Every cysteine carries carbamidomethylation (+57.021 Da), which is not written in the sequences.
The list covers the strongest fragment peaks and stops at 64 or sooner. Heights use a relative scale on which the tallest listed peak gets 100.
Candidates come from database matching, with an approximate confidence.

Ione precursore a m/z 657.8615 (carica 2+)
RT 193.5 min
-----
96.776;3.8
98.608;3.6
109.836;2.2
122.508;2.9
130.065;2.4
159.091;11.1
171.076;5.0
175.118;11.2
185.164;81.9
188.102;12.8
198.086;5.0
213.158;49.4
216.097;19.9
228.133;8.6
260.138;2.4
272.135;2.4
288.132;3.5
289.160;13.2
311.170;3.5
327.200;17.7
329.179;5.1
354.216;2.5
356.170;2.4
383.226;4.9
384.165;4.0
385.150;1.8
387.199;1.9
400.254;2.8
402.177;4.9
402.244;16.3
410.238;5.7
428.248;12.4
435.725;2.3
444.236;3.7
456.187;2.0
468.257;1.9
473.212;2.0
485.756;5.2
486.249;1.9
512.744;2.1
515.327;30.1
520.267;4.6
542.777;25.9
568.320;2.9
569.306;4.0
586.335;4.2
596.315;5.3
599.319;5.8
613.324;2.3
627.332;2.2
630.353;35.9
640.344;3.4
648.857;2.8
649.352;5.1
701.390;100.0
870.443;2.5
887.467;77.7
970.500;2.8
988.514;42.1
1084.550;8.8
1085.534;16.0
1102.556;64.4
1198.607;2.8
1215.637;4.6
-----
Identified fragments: y1 175.118 | y2 289.160 | y3 402.244 | y4 515.327 | y5 630.353 | y6 701.390 | y7 887.467 | y7^2 444.236 | y8 988.514 | y9 1102.556 | y10 1215.637 | b2 213.158 | b3 327.200 | b4 428.248 | y2-NH3 272.135 | y5-NH3 613.324 | y7-NH3 870.443 | y7-NH3^2 435.725 | y8-H2O 970.500 | y8-H2O^2 485.756 | y8-NH3^2 486.249 | y9-H2O 1084.550 | y9-NH3 1085.534 | y9-H2O^2 542.777 | y10-NH3 1198.607 | y10-H2O^2 599.319 | b4-H2O 410.238 | b5-H2O 596.315 | a2 185.164 | a4 400.254 | prec-H2O^2 648.857 | internal NT-CO 188.102 | internal NT-H2O 198.086 | internal NT 216.097 | internal LN 228.133 | internal TW-CO 260.138 | internal TW 288.132 | internal LNT-H2O 311.170 | internal LNT 329.179 | internal NTW-H2O 384.165 | internal NTW 402.177 | internal NTWA 473.212 | imm(W) 159.091
Match: VLNTWADILNR
Probability correct: 0.65
Next best: VINTWADIINR, probability 0.35
I/L variants: identical fragment masses.

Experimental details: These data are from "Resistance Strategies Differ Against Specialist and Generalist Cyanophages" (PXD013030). Sample conditions: organism: Synechococcus; treatment: cyanophage infection. The peptides result from digestion with trypsin. The peptide ions were fragmented by HCD; the mass spectrometer was Q Exactive.